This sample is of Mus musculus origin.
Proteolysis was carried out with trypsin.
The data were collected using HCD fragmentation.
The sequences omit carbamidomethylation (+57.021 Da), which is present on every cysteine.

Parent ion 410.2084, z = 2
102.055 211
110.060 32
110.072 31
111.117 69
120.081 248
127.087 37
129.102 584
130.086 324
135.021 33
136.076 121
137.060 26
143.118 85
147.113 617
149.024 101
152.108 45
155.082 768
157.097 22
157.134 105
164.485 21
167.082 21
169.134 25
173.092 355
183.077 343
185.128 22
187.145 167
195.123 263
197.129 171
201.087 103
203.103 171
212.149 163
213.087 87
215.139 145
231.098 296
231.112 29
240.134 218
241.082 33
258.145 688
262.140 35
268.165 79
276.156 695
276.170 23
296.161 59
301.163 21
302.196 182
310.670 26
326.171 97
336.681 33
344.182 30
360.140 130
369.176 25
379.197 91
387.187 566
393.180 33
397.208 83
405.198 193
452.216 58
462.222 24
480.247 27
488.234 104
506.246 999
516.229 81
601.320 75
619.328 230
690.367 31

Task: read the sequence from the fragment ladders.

From precursor m/z 410.2084 and charge 2+, the neutral mass comes to 818.402 Da.

From a start of water plus a proton (19.018), the y ions read from the C-terminal end:
y1 147.113: +128.095 = K
y2 276.156: +129.043 = E
y3 405.198: +129.042 = E
y4 506.246: +101.048 = T
y5 619.328: +113.082 = L/I
y6 690.367: +71.039 = A
Delta mass, final y ion to intact peptide (MH+): 129.04 = E

The peptide assignment is EALTEEK, for which the calculated mass is 818.402 Da. The steps do not tell L from I, so the letters chosen there are not shown by the ladders.

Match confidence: 0.99
Peak labels:
147.11,y1
276.16,y2
405.20,y3
506.25,y4
619.33,y5
690.37,y6
201.09,b2
129.10,y1-H2O
130.09,y1-NH3
258.15,y2-H2O
387.19,y3-H2O
488.23,y4-H2O
601.32,y5-H2O
301.16,y5-H2O++
336.68,y6-H2O++
183.08,b2-H2O
296.16,b3-H2O
397.21,b4-H2O
102.06,a1
173.09,a2
157.13,internal AL-CO
185.13,internal AL
187.15,internal LT-CO
197.13,internal LT-H2O
203.10,internal TE-CO
213.09,internal TE-H2O
215.14,internal LT
231.10,internal TE
326.17,internal LTE-H2O
344.18,internal LTE
360.14,internal TEE